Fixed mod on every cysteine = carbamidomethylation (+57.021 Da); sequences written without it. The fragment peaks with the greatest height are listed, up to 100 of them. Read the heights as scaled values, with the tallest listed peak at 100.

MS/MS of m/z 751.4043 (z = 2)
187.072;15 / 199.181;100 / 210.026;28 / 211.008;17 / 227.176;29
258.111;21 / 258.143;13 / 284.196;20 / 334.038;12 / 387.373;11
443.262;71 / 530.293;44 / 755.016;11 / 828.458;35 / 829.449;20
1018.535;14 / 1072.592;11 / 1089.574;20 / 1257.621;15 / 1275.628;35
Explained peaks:
187.07  internal GE
199.18  a2
227.18  b2
258.11  internal GEA
258.14  y2-17
284.20  b3
443.26  y4
530.29  y5
828.46  y8
1018.54  y9
1089.57  y10
1257.62  y12-18
1275.63  y12
Ranking:
1. LIGEAW[+3.9949]GQLSPAQK - 90%
Modifications: oxidation to kynurenine on W6
Molecular formula: C67H108N18O21
Calculated mass: 1500.7936 Da
Explained intensity: 80%
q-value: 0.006

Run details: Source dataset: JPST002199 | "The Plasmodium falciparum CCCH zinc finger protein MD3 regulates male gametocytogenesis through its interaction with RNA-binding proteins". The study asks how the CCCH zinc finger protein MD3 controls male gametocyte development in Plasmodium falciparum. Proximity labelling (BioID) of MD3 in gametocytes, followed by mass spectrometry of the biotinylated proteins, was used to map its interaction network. Sample conditions: organism: Plasmodium falciparum. Proteins were digested with trypsin. The method of fragmentation was HCD.